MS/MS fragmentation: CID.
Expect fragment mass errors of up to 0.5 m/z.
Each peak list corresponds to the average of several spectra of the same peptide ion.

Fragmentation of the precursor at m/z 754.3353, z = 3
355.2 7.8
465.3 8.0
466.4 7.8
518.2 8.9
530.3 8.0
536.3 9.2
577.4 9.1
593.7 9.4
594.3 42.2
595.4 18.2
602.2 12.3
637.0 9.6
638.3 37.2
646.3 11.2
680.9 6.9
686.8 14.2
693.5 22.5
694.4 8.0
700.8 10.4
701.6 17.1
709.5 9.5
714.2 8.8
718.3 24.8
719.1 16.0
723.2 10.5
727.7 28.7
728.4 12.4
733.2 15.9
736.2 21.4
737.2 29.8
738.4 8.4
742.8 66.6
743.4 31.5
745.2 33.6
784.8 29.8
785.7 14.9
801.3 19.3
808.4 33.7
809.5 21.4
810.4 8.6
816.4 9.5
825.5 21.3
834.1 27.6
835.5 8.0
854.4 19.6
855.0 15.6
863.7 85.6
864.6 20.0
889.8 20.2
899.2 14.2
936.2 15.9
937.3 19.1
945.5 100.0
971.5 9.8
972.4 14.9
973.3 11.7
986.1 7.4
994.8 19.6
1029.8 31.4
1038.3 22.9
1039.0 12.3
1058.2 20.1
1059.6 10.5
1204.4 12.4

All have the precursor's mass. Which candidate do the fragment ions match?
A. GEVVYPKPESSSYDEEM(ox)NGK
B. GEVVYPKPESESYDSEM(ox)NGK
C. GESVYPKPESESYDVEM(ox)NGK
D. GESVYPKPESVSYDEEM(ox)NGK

Result: C, GESVYPKPESESYDVEM(ox)NGK.

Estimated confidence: almost certain, 99%
Peak identities:
m/z 465.3: y4
m/z 594.3: y5 +E
m/z 808.4: y7 +DV
m/z 971.5: y8 +Y
m/z 863.7: y15++
m/z 994.8: y17++ +VY
m/z 1038.3: y18++ +S
m/z 536.3: b5
m/z 602.2: b11++
m/z 727.7: b13++ +SY
m/z 784.8: b14++ +D
m/z 899.2: b16++ +VE
m/z 972.4: b17++ +M(ox)
m/z 1029.8: b18++ +N
m/z 1058.2: b19++ +G
m/z 355.2: b4-H2O
m/z 518.2: b5-H2O
m/z 743.4: b7-H2O
m/z 637.0: b12-H2O++
m/z 693.5: y6 or y12-H2O++
m/z 595.4: y5 isotope
m/z 809.5: y7 isotope